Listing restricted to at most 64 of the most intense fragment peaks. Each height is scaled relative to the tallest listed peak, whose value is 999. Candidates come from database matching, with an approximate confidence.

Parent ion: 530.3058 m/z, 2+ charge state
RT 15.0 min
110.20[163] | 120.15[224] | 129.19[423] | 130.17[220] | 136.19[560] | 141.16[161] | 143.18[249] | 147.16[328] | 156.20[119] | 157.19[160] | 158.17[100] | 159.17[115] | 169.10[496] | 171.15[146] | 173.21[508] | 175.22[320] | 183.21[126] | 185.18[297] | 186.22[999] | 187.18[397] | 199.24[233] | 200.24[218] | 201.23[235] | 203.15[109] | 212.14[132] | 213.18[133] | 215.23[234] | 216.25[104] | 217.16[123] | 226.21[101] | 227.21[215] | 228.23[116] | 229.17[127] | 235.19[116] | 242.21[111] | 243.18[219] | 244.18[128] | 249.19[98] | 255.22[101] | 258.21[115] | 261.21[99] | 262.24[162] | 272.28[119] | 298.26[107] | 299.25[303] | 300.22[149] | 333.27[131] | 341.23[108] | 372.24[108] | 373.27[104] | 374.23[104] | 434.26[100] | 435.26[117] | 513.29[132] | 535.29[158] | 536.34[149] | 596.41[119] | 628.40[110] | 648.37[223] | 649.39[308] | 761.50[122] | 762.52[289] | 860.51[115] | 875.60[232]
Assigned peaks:
186.22	b2
169.10	b2-17
129.19	y1-18
147.16	y1
299.25	b3
648.37	y6
262.24	y2
535.29	y5
333.27	y3
761.50	y7
434.26	y4
Putative peptide: GQIIITTADK - 0.99
Chemical formula: C46H82N12O16
Calculated mass: 1058.5972 Da
Mass error: -0.1 ppm
Cleavages seen: 8 of 9
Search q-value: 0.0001
Species: Apis mellifera
Measured neutral mass: 1058.597 Da

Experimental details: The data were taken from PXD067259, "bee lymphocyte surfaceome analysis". Organism of origin: Apis mellifera. Experimental condition: material: hemocytes; extract: cell-surface tryptic shaving peptides. Digestion of the proteins employed trypsin. Fragmentation by HCD; spectra measured on Orbitrap Exploris 240. Expect fragment mass errors of up to 0.5 m/z.